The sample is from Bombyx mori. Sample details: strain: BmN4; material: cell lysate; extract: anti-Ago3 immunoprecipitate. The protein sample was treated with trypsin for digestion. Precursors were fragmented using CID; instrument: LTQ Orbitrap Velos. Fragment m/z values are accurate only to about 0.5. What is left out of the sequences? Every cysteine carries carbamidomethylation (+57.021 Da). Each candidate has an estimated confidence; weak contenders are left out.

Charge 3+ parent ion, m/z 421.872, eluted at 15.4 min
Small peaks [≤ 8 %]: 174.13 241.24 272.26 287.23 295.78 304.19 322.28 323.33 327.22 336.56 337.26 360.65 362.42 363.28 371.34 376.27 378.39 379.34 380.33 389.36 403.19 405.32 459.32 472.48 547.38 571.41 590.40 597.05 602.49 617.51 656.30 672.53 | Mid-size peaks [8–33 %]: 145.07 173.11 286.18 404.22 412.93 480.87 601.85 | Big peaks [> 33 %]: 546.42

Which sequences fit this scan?
- ATMLQEMHFR	99%

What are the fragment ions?
546.42 (y8^2) | 173.11 (b2) | 480.87 (y7^2) | 286.18 (b3-H2O) | 145.07 (a2) | 459.32 (y3) | 597.05 (y9^2) | 322.28 (y2) | 590.40 (y4)

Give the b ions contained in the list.
b2.

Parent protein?
Agenet-like domain-containing protein (A0A8R2LVM1), residues 188 to 197; number of other genes with the same peptide: 5.

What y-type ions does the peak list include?
y2, y3, y4, y7, y8 and y9.